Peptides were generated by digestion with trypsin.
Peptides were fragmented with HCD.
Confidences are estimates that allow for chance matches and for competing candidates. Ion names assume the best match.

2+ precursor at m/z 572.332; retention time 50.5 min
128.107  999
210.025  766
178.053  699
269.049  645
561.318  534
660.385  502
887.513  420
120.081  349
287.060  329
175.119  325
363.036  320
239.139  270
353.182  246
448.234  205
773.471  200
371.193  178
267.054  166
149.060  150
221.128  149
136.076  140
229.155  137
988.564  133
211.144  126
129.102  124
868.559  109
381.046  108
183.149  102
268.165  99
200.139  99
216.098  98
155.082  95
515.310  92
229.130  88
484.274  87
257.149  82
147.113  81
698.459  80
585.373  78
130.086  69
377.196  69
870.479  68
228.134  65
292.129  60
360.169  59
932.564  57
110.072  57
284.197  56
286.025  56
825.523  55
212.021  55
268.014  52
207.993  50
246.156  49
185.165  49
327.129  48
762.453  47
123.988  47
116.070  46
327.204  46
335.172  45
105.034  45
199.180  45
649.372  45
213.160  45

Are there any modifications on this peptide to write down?
Yes. The peptide carries the following: acetylation on the N-terminus.

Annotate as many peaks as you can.
* 128.107 = a1
* 561.318 = y5
* 660.385 = y6
* 887.513 = y8
* 175.119 = y1
* 239.139 = b2-H2O
* 353.182 = b3-H2O
* 448.234 = y4
* 773.471 = y7
* 371.193 = b3
* 229.155 = a2
* 988.564 = y9
* 200.139 = internal NL-CO
* 216.098 = internal TN
* 229.130 = y2-NH3
* 484.274 = b4
* 257.149 = b2
* 377.196 = y3
* 870.479 = y8-NH3
* 228.134 = internal NL
* 360.169 = y3-NH3
* 284.197 = internal VIA
* 246.156 = y2
* 185.165 = internal LV-CO
* 327.204 = internal NLV
* 213.160 = internal LV

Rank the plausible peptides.
1. (+42.01)-LTNLVIAMAR [very high]

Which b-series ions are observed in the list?
b2, b3 and b4.